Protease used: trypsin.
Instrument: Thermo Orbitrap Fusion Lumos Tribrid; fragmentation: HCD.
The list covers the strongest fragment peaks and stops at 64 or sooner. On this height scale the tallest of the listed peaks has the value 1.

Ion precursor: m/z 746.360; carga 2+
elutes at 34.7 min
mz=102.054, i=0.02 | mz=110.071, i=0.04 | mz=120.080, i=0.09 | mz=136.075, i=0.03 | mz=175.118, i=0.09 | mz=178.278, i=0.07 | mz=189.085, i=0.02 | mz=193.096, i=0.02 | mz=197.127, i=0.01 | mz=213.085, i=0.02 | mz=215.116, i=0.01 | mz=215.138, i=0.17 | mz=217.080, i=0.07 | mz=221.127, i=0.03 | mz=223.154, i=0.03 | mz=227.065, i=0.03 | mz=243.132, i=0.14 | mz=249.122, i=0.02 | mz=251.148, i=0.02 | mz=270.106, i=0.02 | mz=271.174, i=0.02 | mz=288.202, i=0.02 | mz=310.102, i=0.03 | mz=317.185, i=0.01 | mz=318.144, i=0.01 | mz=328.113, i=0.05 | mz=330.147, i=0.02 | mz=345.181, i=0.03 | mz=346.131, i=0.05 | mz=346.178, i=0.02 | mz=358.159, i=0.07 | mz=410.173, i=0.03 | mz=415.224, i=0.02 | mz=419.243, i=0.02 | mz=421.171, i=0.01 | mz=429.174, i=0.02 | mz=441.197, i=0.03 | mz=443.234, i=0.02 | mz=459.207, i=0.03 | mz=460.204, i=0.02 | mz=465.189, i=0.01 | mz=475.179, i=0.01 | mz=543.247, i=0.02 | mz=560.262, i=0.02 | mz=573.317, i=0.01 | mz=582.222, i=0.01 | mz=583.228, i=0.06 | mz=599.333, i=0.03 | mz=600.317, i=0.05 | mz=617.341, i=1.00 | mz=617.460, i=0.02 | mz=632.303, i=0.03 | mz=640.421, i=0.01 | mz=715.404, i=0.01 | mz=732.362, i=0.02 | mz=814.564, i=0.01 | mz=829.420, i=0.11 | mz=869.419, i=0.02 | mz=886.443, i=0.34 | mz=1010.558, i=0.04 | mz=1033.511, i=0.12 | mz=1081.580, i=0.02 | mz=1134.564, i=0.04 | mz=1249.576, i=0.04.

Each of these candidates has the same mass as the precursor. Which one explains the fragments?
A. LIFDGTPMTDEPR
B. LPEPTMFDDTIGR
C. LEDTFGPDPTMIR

Answer: C
Looking at matched b and y ions, we get 1 for A, 1 for B and 13 for C.

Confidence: 0.99
Annotated peaks: 175.118 y1, 288.202 y2, 419.243 y3, 617.341 y5, 732.362 y6, 829.420 y7, 886.443 y8, 1033.511 y9, 1134.564 y10, 1249.576 y11, 243.132 b2, 358.159 b3, 459.207 b4, 271.174 y2-17, 599.333 y5-18, 600.317 y5-17, 869.419 y8-17, 441.197 b4-18, 215.138 a2, 189.085 internal DT-28, 213.085 internal PD, 217.080 internal DT, 221.127 internal TF-28, 249.122 internal TF, 270.106 internal GPD, 330.147 internal PTM, 346.178 internal TMI, 421.171 internal DTFG, 102.054 Imm-E, 120.080 Imm-F